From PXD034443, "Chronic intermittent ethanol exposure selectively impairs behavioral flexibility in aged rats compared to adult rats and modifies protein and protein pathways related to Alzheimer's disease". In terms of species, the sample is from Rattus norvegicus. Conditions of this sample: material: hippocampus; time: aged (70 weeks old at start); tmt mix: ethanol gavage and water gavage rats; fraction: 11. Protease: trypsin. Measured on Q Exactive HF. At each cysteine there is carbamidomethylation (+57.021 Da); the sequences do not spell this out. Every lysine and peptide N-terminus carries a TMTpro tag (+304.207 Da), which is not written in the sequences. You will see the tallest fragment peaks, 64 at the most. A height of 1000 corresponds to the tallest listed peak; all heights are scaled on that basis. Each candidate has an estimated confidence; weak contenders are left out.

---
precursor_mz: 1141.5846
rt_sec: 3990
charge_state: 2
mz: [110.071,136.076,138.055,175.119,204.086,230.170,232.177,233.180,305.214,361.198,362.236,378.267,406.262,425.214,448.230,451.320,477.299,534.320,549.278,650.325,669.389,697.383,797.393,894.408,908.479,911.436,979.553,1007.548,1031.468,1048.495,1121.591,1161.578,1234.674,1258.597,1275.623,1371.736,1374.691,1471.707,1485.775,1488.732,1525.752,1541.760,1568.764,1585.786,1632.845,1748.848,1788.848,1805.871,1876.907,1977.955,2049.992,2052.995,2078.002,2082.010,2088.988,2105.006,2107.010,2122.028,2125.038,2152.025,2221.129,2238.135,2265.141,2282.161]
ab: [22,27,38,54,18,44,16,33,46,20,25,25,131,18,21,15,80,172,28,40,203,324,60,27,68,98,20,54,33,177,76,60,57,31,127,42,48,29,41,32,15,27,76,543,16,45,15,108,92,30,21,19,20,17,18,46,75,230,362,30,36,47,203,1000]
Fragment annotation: 175.119 -> y1 +R, 361.198 -> y2 +W, 448.230 -> y3 +S, 549.278 -> y4 +T, 650.325 -> y5 +T, 797.393 -> y6 +F, 911.436 -> y7 +N, 1048.495 -> y8 +H, 1161.578 -> y9 +I, 1275.623 -> y10 +N, 1374.691 -> y11 +V, 1488.732 -> y12 +N, 1585.786 -> y13 +P, 1748.848 -> y14 +Y, 1805.871 -> y15 +G, 1876.907 -> y16 +A, 406.262 -> b1 +T, 477.299 -> b2 +A, 534.320 -> b3 +G, 697.383 -> b4 +Y, 908.479 -> b6 +PN, 1007.548 -> b7 +V, 1121.591 -> b8 +N, 1234.674 -> b9 +I, 1371.736 -> b10 +H, 1485.775 -> b11 +N, 1632.845 -> b12 +F, 894.408 -> y7-NH3, 1031.468 -> y8-NH3, 1258.597 -> y10-NH3, 1471.707 -> y12-NH3, 1568.764 -> y13-NH3, 1788.848 -> y15-NH3, 378.267 -> a1, 669.389 -> a4, 979.553 -> a7, 2282.161 -> precursor, 425.214 -> internal PNVN, 110.071 -> imm. H, 136.076 -> imm. Y, 305.214 -> intact tag
Candidates:
- TAGYPNVNIHNFTTSWR (high, 99%)
Mods: only the fixed ones
Calculated monoisotopic mass: 2281.1565 Da
Backbone bonds with an ion: 16 of 16
Taxon: Rattus norvegicus
Neutral mass: 2281.155 Da